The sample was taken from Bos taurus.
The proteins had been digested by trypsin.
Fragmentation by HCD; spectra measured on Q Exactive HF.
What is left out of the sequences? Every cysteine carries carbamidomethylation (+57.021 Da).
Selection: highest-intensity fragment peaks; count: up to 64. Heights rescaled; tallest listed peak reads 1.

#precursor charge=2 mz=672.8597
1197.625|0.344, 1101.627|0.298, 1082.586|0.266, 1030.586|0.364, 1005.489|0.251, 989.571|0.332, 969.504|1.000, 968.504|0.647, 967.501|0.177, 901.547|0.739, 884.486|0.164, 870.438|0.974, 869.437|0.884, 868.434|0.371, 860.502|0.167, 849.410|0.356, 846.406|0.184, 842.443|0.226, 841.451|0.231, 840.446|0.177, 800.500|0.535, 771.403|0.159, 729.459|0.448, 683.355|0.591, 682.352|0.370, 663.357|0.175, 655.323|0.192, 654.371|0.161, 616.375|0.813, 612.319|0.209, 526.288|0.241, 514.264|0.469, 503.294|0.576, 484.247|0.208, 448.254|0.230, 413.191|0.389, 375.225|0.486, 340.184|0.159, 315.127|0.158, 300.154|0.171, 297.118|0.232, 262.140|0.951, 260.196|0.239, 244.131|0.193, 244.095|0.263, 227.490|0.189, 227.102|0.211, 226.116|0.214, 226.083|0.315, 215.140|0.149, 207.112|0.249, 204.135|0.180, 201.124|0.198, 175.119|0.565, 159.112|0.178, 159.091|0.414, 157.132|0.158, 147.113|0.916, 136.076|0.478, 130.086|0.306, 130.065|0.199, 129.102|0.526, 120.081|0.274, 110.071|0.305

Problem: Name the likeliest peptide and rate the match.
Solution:
  ENAETAILGASLR | confident, 99%

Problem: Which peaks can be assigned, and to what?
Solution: 175.12 [y1], 226.08 [b2-18], 244.10 [b2], 297.12 [b3-18], 315.13 [b3], 503.29 [y5], 616.38 [y6], 729.46 [y7], 800.50 [y8], 901.55 [y9], 1030.59 [y10], 1101.63 [y11]

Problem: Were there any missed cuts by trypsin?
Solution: There are none.

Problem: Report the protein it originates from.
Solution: Bcl-2/adenovirus E1B 19 kDa-interacting protein 2-like protein (BNIPL, Q17QP4), residues 18 to 30.

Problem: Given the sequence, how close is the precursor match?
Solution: The calculated m/z comes out at 672.8595, for an error of +0.3 ppm.

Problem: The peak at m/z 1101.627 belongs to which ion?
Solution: The m/z 1101.627 peak is y11, meaning the last 11 residues (AETAILGASLR), charge 1+.